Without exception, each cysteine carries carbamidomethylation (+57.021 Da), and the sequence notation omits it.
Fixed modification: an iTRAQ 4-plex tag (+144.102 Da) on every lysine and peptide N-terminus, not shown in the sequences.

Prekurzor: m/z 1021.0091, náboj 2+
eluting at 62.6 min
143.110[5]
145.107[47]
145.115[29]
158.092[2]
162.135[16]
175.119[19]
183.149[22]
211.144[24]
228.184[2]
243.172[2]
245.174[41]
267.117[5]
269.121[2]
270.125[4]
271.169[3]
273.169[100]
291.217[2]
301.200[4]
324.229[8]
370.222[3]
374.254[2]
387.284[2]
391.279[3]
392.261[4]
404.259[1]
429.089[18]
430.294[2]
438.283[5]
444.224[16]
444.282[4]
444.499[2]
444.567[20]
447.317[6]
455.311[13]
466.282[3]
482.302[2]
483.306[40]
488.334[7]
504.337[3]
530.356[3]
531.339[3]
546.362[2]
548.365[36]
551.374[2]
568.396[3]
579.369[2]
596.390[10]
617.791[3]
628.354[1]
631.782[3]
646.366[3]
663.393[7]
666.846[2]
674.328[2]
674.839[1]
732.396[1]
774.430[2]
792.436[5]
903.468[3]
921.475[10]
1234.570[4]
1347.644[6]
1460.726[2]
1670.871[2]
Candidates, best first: {"QPLLLS(ph)EDEEDTKR": 0.99}
PTMs: phosphorylation on S6
Calculated mass: 2040.0020 Da
Mass error: +0.8 ppm
Matched intensity: 72%
Cleavages seen: 10 of 13
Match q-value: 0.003
Order not shown by the fragments: L5-D8
Peak labels: {"273.169": "b_1", "145.107": "tag ion", "245.174": "a_1", "483.306": "b_3", "548.365": "y_3", "211.144": "int(PL)", "183.149": "int(PL-CO)", "175.119": "y_1", "455.311": "a_3", "596.390": "b_4", "921.475": "y_6", "324.229": "int(PLL)", "663.393": "y_4", "447.317": "y_2", "1347.644": "y_10-H3PO4", "792.436": "y_5", "1234.570": "y_9-H3PO4", "531.339": "y_3-NH3", "903.468": "y_6-H2O", "646.366": "y_4-NH3", "568.396": "a_4", "370.222": "b_2", "617.791": "y_9-H3PO4++", "466.282": "b_3-NH3", "530.356": "y_3-H2O", "374.254": "int(TK)", "579.369": "b_4-NH3", "158.092": "y_1-NH3", "1670.871": "y_13-H3PO4", "1460.726": "y_11-H3PO4", "674.328": "y_10-H3PO4++", "774.430": "y_5-H2O", "430.294": "y_2-NH3", "674.839": "y_10-H3PO4++ 13C"}

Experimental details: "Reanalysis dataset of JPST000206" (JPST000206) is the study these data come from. The biological material was derived from Homo sapiens. Quantitative phosphoproteomics comparing a metastatic clone of the colorectal cancer cell line HCT116 with its non-metastatic parent clone. Conditions of this sample: strain: HCT116; material: cells; extract: IMAC phosphopeptide enrichment; itraq mix: metastatic clone (116, 117) and non-metastatic parent clone (114, 115). Protease for the digest: trypsin. Source instrument: LTQ Orbitrap Velos.